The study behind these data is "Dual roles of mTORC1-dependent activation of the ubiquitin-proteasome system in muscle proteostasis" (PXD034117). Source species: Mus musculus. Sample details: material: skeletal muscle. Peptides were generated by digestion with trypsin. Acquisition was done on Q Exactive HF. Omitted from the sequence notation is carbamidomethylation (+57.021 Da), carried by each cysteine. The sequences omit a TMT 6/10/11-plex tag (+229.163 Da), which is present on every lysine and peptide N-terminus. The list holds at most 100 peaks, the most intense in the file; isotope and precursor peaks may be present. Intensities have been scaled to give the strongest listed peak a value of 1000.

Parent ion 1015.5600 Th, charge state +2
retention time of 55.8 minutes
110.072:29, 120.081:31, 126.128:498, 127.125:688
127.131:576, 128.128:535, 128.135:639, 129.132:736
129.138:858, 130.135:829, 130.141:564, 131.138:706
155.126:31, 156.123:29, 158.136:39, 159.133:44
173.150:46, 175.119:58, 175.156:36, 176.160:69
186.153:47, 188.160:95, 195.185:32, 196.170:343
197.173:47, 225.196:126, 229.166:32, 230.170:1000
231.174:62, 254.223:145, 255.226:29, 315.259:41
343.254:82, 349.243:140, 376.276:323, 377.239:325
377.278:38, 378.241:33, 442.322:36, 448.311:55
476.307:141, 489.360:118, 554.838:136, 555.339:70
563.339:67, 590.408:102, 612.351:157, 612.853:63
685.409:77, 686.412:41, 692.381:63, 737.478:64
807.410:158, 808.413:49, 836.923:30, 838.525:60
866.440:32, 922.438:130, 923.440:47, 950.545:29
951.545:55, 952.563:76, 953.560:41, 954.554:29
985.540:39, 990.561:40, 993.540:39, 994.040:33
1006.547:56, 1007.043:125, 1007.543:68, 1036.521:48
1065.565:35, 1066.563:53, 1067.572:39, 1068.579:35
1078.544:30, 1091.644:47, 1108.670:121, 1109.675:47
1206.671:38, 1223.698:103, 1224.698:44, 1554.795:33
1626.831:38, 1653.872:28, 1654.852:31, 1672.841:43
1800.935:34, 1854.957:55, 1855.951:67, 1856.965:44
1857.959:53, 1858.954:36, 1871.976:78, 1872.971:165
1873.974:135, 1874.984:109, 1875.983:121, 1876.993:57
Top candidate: FVSEDDRNTFTLK
Match confidence: firm
Modifications: only the fixed ones
Precursor error: +8.3 ppm
Cleavages seen: 12 of 12
Protein: Heat shock 70 kDa protein 4 (Hspa4, Q61316)
Protein positions: 640-652
Organism: Mus musculus
Neutral mass: 2029.105 Da
Residues the ladder does not order: none
Peak identities:
imm F 120.081
tag reporter 126.128
tag reporter 127.125
tag reporter 127.131
tag reporter 128.128
tag reporter 128.135
tag reporter 129.132
tag reporter 129.138
tag reporter 130.135
tag reporter 130.141
tag reporter 131.138
intact tag 230.170
intact tag 13C 231.174
a1 349.243
y1 376.276
b1 377.239
y1 13C 377.278
b1 13C 378.241
a2 448.311
b2 476.307
y2 489.360
y7^2+ 554.838
y7^2+ 13C 555.339
b3 563.339
y3 590.408
y8^2+ 612.351
y8^2+ 13C 612.853
b4 692.381
y4 737.478
b5 807.410
b5 13C 808.413
y5 838.525
b6 922.438
b6 13C 923.440
y6 952.563
y6 13C 953.560
precursor-H2O^2+ 1006.547
precursor-NH3^2+ 1007.043
precursor-NH3^2+ 13C 1007.543
b7 1078.544
y7-NH3 1091.644
y7 1108.670
y7 13C 1109.675
y8-NH3 1206.671
y8 1223.698
y8 13C 1224.698
y11 1554.795
y12 1653.872